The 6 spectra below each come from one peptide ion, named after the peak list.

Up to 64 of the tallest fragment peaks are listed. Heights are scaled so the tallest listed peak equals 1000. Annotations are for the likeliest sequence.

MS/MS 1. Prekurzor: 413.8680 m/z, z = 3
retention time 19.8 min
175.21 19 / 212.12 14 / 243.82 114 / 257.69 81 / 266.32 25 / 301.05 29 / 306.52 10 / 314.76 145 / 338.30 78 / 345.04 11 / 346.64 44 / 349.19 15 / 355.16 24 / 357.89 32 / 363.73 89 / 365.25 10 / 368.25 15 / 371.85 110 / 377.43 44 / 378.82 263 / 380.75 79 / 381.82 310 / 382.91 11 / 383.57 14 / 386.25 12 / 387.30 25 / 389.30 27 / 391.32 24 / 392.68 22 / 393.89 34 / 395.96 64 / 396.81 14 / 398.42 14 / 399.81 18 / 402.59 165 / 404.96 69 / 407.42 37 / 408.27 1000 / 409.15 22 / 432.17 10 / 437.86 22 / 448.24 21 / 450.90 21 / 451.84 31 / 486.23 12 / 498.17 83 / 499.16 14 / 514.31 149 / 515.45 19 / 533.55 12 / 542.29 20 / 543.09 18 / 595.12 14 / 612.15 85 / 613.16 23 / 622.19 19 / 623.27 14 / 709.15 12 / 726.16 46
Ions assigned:
- 338.30: y2 +YR
- 498.17: y3 +C[+57.0215]
- 612.15: y4 +N
- 726.16: y5 +N
- 363.73: y5++
- 514.31: b2 +[+229.1629]-FH
- 257.69: b2++
- 314.76: b3++ +N
- 371.85: b4++ +N
- 451.84: b5++ +C[+57.0215]
- 408.27: p-H2O+++
- 499.16: y3 M+1
- 515.45: b2 M+1
- 613.16: y4 M+1
Candidates, best first:
1) [+229.1629]-FHNNC[+57.0215]YR [0.99]

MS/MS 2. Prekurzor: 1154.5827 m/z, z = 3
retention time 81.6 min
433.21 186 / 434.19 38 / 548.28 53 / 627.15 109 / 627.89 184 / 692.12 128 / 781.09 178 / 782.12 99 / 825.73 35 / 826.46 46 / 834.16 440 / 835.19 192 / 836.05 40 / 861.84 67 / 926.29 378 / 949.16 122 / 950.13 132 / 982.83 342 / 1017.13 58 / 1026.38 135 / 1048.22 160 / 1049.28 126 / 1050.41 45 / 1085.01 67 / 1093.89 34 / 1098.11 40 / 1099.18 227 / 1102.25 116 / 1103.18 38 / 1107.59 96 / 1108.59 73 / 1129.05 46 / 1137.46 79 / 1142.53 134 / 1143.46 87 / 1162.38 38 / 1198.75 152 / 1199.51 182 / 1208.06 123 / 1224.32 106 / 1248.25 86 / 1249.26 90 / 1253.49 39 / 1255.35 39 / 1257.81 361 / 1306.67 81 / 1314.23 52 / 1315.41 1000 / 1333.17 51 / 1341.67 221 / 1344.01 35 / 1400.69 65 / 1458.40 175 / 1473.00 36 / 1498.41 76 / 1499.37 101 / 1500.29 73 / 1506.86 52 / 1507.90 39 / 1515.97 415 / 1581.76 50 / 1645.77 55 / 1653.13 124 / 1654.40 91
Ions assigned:
- 433.21: y2 +GK[+229.1629]
- 548.28: y3 +D
- 834.16: y6 +GND
- 949.16: y7 +D
- 1048.22: y8 +V
- 1248.25: y10 +SI
- 1498.41: y12 +SY
- 1162.38: y20++
- 781.09: b5
- 1253.49: b7 +K[+229.1629]D
- 627.15: b7++
- 692.12: b8++ +E
- 825.73: b11++ +GPN
- 926.29: b13++ +AE
- 982.83: b14++ +I
- 1026.38: b15++ +S
- 1107.59: b16++ +Y
- 1208.06: b18++ +SI
- 1142.53: b17-NH3++ or b17-H2O++
- 1198.75: b18-H2O++ or b18-NH3++
- 434.19: y2 M+1
- 782.12: b5 M+1
- 835.19: y6 M+1
- 1049.28: y8 M+1
Candidates, best first:
1) [+229.1629]-AFAFDK[+229.1629]DEGPNAEISYSIVDGNDDGK[+229.1629] [0.99]

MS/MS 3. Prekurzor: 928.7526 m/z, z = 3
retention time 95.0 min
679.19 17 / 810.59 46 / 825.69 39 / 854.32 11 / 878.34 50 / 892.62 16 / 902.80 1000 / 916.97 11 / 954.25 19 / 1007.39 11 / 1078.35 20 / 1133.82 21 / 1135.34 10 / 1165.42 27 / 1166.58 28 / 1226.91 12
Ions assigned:
- 878.34: y8
- 810.59: y14++
- 1165.42: b7
- 825.69: b11++
- 1133.82: b16++
Candidates, best first:
1) [+229.1629]-WQYGQWSPC[+57.0215]QVQEAQC[+57.0215]GEGTR [0.90]

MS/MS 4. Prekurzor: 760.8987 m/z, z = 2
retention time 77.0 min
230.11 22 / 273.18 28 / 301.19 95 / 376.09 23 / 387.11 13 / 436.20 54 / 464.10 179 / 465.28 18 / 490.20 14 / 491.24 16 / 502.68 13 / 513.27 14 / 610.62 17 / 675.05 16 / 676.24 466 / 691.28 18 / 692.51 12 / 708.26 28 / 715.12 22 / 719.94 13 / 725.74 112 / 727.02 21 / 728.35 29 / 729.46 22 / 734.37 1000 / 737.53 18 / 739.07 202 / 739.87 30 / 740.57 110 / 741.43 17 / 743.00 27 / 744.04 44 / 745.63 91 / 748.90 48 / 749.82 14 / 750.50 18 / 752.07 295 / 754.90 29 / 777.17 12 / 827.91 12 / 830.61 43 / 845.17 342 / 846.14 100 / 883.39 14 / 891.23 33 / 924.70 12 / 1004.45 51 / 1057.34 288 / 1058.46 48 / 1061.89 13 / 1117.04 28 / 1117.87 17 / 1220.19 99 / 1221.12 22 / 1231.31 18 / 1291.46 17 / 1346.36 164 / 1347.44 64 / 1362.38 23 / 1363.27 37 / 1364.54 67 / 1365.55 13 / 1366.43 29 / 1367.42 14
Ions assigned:
- 744.04: y6
- 845.17: y7 +T
- 1057.34: y9 +PD
- 1220.19: y10 +Y
- 301.19: b1 +[+229.1629]-A
- 464.10: b2 +Y
- 676.24: b4 +PD
- 891.23: b6 +TN
- 1004.45: b7 +L
- 1346.36: b10 +LND
- 273.18: a1
- 436.20: a2
- 465.28: b2 M+1
- 846.14: y7 M+1
- 1058.46: y9 M+1
- 1221.12: y10 M+1
- 1347.44: b10 M+1
Candidates, best first:
1) [+229.1629]-AYPDTNLLNDR [0.99]

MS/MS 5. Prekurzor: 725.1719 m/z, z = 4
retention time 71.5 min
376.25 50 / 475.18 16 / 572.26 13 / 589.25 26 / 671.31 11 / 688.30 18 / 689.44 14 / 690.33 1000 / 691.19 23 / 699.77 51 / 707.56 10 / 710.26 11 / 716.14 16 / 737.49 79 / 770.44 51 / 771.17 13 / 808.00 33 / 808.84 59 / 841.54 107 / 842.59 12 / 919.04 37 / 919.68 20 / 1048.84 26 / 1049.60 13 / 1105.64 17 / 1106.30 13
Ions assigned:
- 589.25: y3 +NVK[+229.1629]
- 919.04: b16++
- 1048.84: b18++ +PY
- 699.77: b18+++
- 737.49: b19+++ +I
- 770.44: b20+++ +V
- 841.54: b22+++ +NV
Candidates, best first:
1) [+229.1629]-GHTPEGTALTVHPPVLPYIVNVK[+229.1629] [0.90]

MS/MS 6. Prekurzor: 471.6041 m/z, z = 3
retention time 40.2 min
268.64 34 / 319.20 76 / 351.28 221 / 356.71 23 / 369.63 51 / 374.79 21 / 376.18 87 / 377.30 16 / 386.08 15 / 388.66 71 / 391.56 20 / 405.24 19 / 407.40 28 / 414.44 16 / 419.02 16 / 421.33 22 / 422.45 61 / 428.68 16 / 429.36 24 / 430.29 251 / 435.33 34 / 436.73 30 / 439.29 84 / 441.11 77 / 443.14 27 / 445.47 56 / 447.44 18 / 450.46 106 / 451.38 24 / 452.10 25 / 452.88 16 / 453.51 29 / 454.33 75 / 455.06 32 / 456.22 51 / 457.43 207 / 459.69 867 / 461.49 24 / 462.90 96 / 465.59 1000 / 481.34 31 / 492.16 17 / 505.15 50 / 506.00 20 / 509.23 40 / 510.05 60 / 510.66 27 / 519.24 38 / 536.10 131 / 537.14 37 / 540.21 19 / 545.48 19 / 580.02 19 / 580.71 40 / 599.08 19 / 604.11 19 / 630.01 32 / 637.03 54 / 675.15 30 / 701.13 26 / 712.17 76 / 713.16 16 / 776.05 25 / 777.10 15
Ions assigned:
- 376.18: y1 +K[+229.1629]
- 536.10: y2 +C[+57.0215]
- 369.63: y4++ +TT
- 675.15: b4
- 439.29: b6++ +TT
- 430.29: b6-H2O++
- 465.59: p-H2O+++
- 377.30: y1 M+1
- 537.14: y2 M+1
Candidates, best first:
1) [+229.1629]-FVQATTC[+57.0215]K[+229.1629] [0.98]

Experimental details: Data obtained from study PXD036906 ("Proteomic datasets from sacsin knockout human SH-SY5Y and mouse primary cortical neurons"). Species sampled: Mus musculus. The digesting enzyme was trypsin. The fragmentation method was CID. Fragment masses are of low resolution, good to about 0.5 m/z.